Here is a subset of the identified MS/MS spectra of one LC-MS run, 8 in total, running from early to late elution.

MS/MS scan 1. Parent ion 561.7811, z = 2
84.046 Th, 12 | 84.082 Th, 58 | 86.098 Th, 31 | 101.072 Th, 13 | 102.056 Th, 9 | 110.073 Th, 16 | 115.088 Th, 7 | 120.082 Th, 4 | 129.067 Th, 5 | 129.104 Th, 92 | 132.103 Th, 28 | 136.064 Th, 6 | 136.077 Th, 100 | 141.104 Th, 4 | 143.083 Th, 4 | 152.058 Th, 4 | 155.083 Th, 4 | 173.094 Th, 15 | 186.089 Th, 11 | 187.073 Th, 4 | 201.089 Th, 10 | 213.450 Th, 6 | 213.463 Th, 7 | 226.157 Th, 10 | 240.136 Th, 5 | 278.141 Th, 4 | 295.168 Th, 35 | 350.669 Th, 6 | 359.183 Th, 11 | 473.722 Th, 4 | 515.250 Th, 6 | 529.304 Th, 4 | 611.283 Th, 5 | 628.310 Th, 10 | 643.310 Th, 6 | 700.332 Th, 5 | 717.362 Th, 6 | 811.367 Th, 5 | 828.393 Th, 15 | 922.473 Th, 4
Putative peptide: AEKGEQGQYL [99%]
Matched intensity: 63% | Bond coverage: 6 of 9 | Protein match: Ubiquitin carboxyl-terminal hydrolase 14 (USP14, P54578)
Assignments:
m/z 132.103: y1
m/z 295.168: y2
m/z 922.473: y8
m/z 201.089: b2
m/z 515.250: b5
m/z 643.310: b6
m/z 700.332: b7
m/z 350.669: b7++
m/z 828.393: b8
m/z 811.367: b8-NH3
m/z 173.094: a2
m/z 186.089: int QG
m/z 187.073: int GE
m/z 84.046: Imm-E-H2O
m/z 84.082: Imm-K-NH3
m/z 86.098: Imm-L/I
m/z 101.072: Imm-Q
m/z 102.056: Imm-E
m/z 136.077: Imm-Y

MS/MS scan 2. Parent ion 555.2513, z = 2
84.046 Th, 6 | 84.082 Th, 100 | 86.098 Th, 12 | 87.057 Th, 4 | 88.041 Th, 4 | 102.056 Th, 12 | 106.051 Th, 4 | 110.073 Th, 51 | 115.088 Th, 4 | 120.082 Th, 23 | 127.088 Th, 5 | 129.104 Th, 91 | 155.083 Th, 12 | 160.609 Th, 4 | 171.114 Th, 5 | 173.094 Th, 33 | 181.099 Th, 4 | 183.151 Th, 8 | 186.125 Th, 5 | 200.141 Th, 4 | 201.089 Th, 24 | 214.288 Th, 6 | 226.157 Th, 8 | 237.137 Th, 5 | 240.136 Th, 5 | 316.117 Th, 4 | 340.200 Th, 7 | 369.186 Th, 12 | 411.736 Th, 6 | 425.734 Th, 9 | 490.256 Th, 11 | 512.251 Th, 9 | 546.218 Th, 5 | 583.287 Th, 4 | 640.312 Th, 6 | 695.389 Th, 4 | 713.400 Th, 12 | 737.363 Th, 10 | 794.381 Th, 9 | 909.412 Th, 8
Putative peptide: AEDGPGAGDHAL [99%]
Matched intensity: 38% | Bond coverage: 7 of 11 | Protein match: KIF-binding protein (KIFBP, Q96EK5)
Assignments:
m/z 340.200: y3
m/z 512.251: y5
m/z 583.287: y6
m/z 640.312: y7
m/z 737.363: y8
m/z 369.186: y8++
m/z 794.381: y9
m/z 909.412: y10
m/z 201.089: b2
m/z 316.117: b3
m/z 173.094: a2
m/z 84.046: Imm-E-H2O
m/z 86.098: Imm-L/I
m/z 88.041: Imm-D
m/z 102.056: Imm-E
m/z 110.073: Imm-H

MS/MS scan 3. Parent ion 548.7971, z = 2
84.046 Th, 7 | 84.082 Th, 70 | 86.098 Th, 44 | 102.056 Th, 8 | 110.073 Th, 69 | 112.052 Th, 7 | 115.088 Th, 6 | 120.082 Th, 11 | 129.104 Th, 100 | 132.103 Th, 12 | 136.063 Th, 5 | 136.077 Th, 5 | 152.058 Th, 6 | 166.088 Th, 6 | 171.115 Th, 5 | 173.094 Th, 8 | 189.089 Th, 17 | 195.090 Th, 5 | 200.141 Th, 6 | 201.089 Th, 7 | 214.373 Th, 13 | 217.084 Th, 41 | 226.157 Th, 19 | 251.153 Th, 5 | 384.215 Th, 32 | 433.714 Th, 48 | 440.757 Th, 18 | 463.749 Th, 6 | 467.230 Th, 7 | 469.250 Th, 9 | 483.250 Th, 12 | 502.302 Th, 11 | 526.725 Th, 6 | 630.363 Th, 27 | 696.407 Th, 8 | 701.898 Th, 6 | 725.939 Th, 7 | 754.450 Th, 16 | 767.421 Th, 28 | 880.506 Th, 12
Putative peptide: SELHQRDVL [99%]
Matched intensity: 54% | Bond coverage: 6 of 8 | Protein match: Tubulin-specific chaperone C (TBCC, Q15814)
Assignments:
m/z 132.103: y1
m/z 502.302: y4
m/z 630.363: y5
m/z 767.421: y6
m/z 384.215: y6++
m/z 880.506: y7
m/z 440.757: y7++
m/z 217.084: b2
m/z 467.230: b4
m/z 433.714: b7++
m/z 483.250: b8++
m/z 189.089: a2
m/z 251.153: int LH
m/z 84.046: Imm-E-H2O
m/z 86.098: Imm-L/I
m/z 102.056: Imm-E
m/z 110.073: Imm-H

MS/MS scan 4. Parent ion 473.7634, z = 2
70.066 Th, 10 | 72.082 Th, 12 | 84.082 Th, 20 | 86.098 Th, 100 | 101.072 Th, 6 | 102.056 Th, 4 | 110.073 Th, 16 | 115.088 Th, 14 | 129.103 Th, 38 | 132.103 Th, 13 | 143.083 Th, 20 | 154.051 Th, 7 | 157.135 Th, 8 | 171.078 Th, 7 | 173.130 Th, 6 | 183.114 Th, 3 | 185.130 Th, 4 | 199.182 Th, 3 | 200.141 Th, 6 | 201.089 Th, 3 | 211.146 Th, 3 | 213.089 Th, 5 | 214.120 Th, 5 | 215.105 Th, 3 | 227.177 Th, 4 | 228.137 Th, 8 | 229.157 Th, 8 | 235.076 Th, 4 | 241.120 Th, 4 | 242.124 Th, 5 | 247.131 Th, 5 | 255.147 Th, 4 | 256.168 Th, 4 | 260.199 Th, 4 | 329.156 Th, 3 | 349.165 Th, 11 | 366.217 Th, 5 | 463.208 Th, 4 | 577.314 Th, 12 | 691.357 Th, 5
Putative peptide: AAINPNHPL [99%]
Matched intensity: 62% | Bond coverage: 6 of 8 | Protein match: Regulatory-associated protein of mTOR (RPTOR, Q8N122)
Assignments:
m/z 132.103: y1
m/z 229.157: y2
m/z 366.217: y3
m/z 577.314: y5
m/z 691.357: y6
m/z 143.083: b2
m/z 256.168: b3
m/z 211.146: y2-H2O
m/z 115.088: a2
m/z 157.135: int AI-CO
m/z 185.130: int AI
m/z 200.141: int IN-CO
m/z 228.137: int IN
m/z 349.165: int PNH
m/z 463.208: int NPNH
m/z 70.066: Imm-P
m/z 86.098: Imm-L/I
m/z 110.073: Imm-H

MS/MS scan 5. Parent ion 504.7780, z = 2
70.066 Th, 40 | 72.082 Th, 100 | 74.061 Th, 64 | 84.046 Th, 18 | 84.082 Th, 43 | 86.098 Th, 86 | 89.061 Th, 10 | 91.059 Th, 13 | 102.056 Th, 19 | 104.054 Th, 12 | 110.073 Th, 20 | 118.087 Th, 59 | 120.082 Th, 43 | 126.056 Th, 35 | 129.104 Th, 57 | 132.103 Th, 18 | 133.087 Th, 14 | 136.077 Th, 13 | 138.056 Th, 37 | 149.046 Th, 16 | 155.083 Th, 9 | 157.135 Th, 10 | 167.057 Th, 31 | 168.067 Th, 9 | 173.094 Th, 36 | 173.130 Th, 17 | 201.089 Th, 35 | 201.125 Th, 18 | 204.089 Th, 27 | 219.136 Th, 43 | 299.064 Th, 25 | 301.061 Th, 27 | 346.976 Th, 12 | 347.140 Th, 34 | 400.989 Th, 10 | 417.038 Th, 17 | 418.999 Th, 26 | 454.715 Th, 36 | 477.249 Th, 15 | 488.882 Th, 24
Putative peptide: AELKGSGFTV [90%]
Matched intensity: 48% | Bond coverage: 3 of 9 | Protein match: Mediator of RNA polymerase II transcription subunit 12 (MED12, Q93074)
Assignments:
m/z 118.087: y1
m/z 219.136: y2
m/z 201.089: b2
m/z 201.125: y2-H2O
m/z 173.094: a2
m/z 72.082: Imm-V
m/z 74.061: Imm-T
m/z 84.046: Imm-E-H2O
m/z 84.082: Imm-K-NH3
m/z 86.098: Imm-L/I
m/z 102.056: Imm-E
m/z 120.082: Imm-F

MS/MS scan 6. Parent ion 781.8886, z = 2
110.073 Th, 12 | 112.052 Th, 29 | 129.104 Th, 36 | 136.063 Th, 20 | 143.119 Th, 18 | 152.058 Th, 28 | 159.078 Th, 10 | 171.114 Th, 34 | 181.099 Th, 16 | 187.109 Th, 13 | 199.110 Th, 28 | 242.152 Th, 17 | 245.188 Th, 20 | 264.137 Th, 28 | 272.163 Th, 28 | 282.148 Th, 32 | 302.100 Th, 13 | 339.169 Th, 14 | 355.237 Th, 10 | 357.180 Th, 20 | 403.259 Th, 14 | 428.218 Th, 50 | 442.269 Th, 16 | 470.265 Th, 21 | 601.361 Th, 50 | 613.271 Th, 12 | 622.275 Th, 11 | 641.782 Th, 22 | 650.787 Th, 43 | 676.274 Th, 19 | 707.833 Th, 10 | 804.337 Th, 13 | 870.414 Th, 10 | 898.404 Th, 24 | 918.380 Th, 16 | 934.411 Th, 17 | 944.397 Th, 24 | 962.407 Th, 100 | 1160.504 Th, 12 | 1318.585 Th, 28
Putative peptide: AEM[Oxidation]RGDQGTPTTGLL [90%]
Matched intensity: 47% | Bond coverage: 5 of 14 | Protein match: Non-structural maintenance of chromosomes element 3 homolog (NSMCE3, Q96MG7)
Assignments:
m/z 245.188: y2
m/z 403.259: y4
m/z 601.361: y6
m/z 676.274: b6
m/z 804.337: b7
m/z 962.407: b9
m/z 1160.504: b11
m/z 1318.585: b13
m/z 898.404: b9-CH4SO
m/z 944.397: b9-H2O
m/z 622.275: b12-H2O++
m/z 650.787: b13-H2O++
m/z 934.411: a9
m/z 272.163: int TGL
m/z 357.180: int GTPT
m/z 470.265: int PTTGL

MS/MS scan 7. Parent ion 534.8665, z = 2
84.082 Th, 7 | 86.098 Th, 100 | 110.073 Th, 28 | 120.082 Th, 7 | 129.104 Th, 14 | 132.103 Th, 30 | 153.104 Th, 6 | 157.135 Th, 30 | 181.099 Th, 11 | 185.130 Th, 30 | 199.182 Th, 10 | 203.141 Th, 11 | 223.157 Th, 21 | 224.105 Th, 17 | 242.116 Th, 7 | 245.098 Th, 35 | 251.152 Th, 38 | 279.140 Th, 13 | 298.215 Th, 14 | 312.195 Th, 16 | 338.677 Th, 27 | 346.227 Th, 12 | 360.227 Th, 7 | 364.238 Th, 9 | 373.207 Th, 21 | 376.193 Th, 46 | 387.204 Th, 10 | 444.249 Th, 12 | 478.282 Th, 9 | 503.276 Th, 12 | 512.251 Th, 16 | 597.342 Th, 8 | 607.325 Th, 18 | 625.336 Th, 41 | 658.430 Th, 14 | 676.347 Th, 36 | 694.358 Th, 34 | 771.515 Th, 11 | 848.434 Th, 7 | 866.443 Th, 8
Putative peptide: ALILGKIKNV [90%]
Matched intensity: 26% | Bond coverage: 4 of 9 | Protein match: S-methyl-5'-thioadenosine phosphorylase (MTAP, Q13126)
Assignments:
m/z 360.227: y3
m/z 658.430: y6
m/z 771.515: y7
m/z 185.130: b2
m/z 298.215: b3
m/z 157.135: a2
m/z 84.082: Imm-K-NH3
m/z 86.098: Imm-L/I
Likely also present: HLLNESPM[Oxidation]L, 2+, precursor 535.28. Ions: y1 132.103, b2 251.152, y2 279.140, b3 364.238, y3 376.193, b4 478.282, b5 607.325, b6 694.358

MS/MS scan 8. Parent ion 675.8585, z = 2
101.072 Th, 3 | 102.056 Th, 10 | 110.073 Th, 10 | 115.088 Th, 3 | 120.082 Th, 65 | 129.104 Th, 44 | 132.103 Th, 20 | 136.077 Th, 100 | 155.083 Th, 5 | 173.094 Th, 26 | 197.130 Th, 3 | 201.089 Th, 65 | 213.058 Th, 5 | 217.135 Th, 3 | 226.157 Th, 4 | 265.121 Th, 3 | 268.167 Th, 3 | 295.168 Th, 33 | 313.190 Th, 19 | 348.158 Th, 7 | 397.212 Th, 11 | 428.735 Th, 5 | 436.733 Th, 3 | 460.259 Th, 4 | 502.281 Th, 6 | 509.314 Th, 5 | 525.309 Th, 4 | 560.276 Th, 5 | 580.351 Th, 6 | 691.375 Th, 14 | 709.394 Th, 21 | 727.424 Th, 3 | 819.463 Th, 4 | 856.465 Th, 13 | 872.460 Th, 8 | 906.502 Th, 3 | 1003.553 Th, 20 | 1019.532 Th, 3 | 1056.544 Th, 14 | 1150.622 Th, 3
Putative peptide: AEFPSKPVAEYL [99%]
Matched intensity: 80% | Bond coverage: 8 of 11 | Protein match: Transcription factor AP-2 gamma (TFAP2C, Q92754)
Assignments:
m/z 132.103: y1
m/z 295.168: y2
m/z 691.375: y6
m/z 819.463: y7
m/z 906.502: y8
m/z 1003.553: y9
m/z 502.281: y9++
m/z 1150.622: y10
m/z 201.089: b2
m/z 348.158: b3
m/z 856.465: b8
m/z 428.735: b8++
m/z 1056.544: b10
m/z 173.094: a2
m/z 197.130: int PV
m/z 226.157: int KP
m/z 268.167: int PVA
m/z 313.190: int PSK
m/z 397.212: int PVAE
m/z 460.259: int FPSK
m/z 509.314: int PSKPV
m/z 560.276: int PVAEY
m/z 580.351: int PSKPVA
m/z 102.056: Imm-E
m/z 120.082: Imm-F
m/z 136.077: Imm-Y

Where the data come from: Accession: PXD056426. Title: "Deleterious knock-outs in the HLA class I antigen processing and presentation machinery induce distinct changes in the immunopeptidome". Sample organism: Homo sapiens. Experimental condition: strain: HAP1; material: cultured cells; extract: HLA class I immunopeptides (W6/32 immunoprecipitation). Which protease was used? None; the peptides were measured undigested. Mass spectrometer Q Exactive HF, fragmentation HCD.